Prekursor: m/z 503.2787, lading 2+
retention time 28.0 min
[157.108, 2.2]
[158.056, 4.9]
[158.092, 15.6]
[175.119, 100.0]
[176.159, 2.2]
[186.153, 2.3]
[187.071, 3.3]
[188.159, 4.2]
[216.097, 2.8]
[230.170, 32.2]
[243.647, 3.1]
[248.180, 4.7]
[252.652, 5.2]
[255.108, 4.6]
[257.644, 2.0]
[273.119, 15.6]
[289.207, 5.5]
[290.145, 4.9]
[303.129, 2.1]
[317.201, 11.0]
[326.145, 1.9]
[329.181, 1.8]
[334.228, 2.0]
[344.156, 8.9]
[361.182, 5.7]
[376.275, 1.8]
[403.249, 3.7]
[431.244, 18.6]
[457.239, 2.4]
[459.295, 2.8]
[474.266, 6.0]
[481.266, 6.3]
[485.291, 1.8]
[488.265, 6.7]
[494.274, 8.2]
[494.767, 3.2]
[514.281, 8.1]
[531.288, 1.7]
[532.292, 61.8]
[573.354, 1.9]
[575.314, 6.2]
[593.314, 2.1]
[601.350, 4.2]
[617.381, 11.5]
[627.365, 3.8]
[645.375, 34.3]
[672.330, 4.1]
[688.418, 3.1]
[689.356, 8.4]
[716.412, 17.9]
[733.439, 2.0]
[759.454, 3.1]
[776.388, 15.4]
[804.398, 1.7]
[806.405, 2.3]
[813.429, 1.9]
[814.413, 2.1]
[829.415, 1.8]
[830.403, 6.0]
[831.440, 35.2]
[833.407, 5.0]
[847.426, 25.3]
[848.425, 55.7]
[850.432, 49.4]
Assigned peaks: y1-H2O+ at 157.108, y1-NH3+ at 158.092, y1+ at 175.119, int AD at 187.071, int NT at 216.097, tag ion at 230.170, y2-NH3+ at 273.119, a1+ at 289.207, y2+ at 290.145, b1+ at 317.201, int NTL at 329.181, y3-NH3+ at 344.156, y3+ at 361.182, a2+ at 403.249, b2+ at 431.244, y4-NH3+ at 457.239, y4+ at 474.266, p-H2O++ at 494.274, p-NH3++ at 494.767, b3-H2O+ at 514.281, b3+ at 532.292, y5+ at 575.314, a4+ at 617.381, b4-H2O+ at 627.365, b4+ at 645.375, y6-NH3+ at 672.330, a5+ at 688.418, y6+ at 689.356, b5+ at 716.412, b6-H2O+ at 813.429, b6-NH3+ at 814.413, b6+ at 831.440
Best candidate: [+229.1629]-SNTLADR
Assignment confidence: 99%
Modifications: a TMT 6/10/11-plex tag on the N-terminus
Molecular formula: C38[13C]4H73N12[15N]O15
Precursor error: -2.5 ppm
Backbone bonds with an ion: 6 of 6
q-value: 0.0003
From protein: Cytokine-like nuclear factor N-PAC (Ndf, Q8T079)
Protein positions: 303-309
Residues whose order the peaks leave open: none

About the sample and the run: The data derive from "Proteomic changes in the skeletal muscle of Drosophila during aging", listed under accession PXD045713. This sample is of Drosophila melanogaster origin. Digestion protease: trypsin. Peptides were fragmented with HCD and the spectra were recorded on Orbitrap Fusion.